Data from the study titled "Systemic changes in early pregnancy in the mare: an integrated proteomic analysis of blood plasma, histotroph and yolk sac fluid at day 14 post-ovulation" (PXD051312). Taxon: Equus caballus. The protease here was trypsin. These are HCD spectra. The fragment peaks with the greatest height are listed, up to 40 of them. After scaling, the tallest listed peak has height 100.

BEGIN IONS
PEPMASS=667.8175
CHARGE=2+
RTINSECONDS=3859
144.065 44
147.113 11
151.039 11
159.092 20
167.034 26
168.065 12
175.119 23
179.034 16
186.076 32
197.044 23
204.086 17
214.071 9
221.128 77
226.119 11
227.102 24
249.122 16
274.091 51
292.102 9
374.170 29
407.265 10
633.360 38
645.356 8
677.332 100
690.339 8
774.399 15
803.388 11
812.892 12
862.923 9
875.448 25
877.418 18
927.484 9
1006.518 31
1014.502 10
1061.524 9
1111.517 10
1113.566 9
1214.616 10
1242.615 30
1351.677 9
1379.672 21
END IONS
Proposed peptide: SGEWTEEEVLR, probability 0.90
Mods: none
Elemental formula: C57H87N15O22
Share of listed intensity explained: 12%
Bonds covered: 5 of 10
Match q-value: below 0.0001
Order taken from the database: S1-E3, E7-L10
What each peak is:
m/z 175.119: y1
m/z 645.356: y5
m/z 774.399: y6
m/z 875.448: y7
m/z 1061.524: y8
m/z 159.092: Imm-W